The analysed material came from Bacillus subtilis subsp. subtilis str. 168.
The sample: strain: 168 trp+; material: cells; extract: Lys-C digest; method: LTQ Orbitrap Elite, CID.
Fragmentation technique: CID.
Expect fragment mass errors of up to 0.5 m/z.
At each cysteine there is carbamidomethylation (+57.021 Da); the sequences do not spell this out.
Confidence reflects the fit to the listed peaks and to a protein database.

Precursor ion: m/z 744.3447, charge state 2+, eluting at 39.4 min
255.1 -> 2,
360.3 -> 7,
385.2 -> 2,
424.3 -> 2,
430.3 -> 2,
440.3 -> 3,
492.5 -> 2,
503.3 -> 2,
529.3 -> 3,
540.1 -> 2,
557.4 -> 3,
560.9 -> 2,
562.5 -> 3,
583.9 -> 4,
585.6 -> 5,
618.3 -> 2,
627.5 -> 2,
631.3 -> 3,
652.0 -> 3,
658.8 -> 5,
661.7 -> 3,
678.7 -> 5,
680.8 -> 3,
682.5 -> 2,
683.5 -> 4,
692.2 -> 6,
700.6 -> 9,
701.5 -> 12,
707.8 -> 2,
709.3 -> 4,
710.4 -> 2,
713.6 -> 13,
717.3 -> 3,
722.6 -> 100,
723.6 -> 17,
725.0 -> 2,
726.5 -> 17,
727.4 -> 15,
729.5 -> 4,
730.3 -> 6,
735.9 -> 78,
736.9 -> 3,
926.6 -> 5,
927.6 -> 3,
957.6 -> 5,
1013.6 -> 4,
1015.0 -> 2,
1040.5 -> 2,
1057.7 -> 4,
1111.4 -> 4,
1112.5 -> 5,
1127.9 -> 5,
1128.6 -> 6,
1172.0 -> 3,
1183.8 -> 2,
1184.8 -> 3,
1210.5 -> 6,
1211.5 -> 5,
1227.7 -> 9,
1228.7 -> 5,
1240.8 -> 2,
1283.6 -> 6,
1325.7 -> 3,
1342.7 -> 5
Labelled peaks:
- 360.3: y3
- 562.5: y5
- 957.6: y8
- 926.6: b7
- 1013.6: b8
- 1128.6: b9
- 1227.7: b10
- 1325.7: y11-H2O
- 503.3: a4
- 927.6: b7 M+1
- 1228.7: b10 M+1
Possible peptides:
#1 [Carbamyl]-TTERMTYSDVNK (prob. 85%)
Molecular formula: C60H98N18O24S
Error: +1.8 ppm
Protein match: Ribonuclease R (rnr, O32231)
Protein's organism: Bacillus subtilis
Order not shown by the fragments: T1-R4, M5-Y7, N11-K12